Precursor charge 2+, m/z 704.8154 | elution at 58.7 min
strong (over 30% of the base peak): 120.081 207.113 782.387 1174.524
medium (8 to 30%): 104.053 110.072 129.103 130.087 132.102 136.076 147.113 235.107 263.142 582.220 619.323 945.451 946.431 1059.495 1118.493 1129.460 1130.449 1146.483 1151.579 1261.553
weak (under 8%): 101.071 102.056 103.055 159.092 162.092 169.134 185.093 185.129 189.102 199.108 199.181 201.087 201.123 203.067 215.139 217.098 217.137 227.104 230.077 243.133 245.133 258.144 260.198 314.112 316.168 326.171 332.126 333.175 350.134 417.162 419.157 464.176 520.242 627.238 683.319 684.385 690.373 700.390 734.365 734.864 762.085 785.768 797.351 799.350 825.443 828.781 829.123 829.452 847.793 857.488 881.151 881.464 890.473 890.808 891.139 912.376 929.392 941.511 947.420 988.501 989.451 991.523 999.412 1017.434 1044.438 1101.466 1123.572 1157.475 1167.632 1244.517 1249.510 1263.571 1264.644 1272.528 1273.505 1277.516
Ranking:
- FSDNYYRAEMI, 0.99
Modifications: none | Formula: C63H89N15O20S | Theoretical neutral mass: 1407.6129 Da | Error: +2.4 ppm | Matched intensity: 58% | Cleavages seen: 9 of 10 | Organism: Homo sapiens | Measured neutral mass: 1407.616 Da
Fragment matches: [(102.056, "immonium E"), (104.053, "immonium M"), (120.081, "immonium F"), (132.102, "y1"), (136.076, "immonium Y"), (201.087, "internal AE"), (203.067, "internal SD"), (207.113, "a2"), (217.098, "b2-H2O"), (230.077, "internal DN"), (235.107, "b2"), (245.133, "y2-H2O"), (263.142, "y2"), (332.126, "b3-H2O"), (350.134, "b3"), (464.176, "b4"), (619.323, "y5"), (627.238, "b5"), (782.387, "y6"), (945.451, "y7"), (989.451, "a8"), (1017.434, "b8"), (1059.495, "y8"), (1118.493, "a9"), (1129.460, "b9-NH3"), (1146.483, "b9"), (1174.524, "y9"), (1244.517, "y10-NH3"), (1261.553, "y10"), (1277.516, "b10")]

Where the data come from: This sample is of Homo sapiens origin. Recorded for this sample: strain: U2OS; treatment: untreated; time: 0 h; extract: His10-SUMO-2 conjugate purification (denaturing). Fragmentation mode: HCD.